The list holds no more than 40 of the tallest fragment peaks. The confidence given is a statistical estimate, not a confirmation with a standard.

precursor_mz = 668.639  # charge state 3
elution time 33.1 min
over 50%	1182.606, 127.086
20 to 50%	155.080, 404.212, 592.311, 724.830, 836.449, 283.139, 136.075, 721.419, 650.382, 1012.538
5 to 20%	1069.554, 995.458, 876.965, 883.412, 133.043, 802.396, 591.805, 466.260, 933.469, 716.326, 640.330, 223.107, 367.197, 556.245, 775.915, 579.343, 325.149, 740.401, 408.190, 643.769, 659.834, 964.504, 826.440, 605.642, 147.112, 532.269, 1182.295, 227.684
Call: WSPGQPGNGQGSC(cam)VALC(cam)TK - 90%
Calculated monoisotopic mass: 2002.8989 Da
Backbone bonds with an ion: 5 of 18
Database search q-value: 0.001
Protein match: Proteoglycan 3 (PRG3, Q9Y2Y8)
Position in protein: 188-206
Protein's organism: Homo sapiens
Precursor neutral mass: 2002.895 Da
Cleavage: one end was not made by the enzyme
Order not fixed by the main ion series: W1-Q5, P6-Q10, G11-V14, A15-L16, C17-T18
Fragment matches: y5 592.311 | y14(2+) 724.830 | y9 995.458 | imm. C(cam) 133.043 | y14-NH3(2+) 716.326 | b5 556.245 | y3 408.190 | y1 147.112

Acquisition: organism=Homo sapiens. The sample: material: colon biopsy tissue; clinical group: severe ulcerative colitis; treatment: none (no infliximab history). Peptides were generated by digestion with trypsin. The peptide ions were fragmented by HCD; the mass spectrometer was Orbitrap Exploris 480.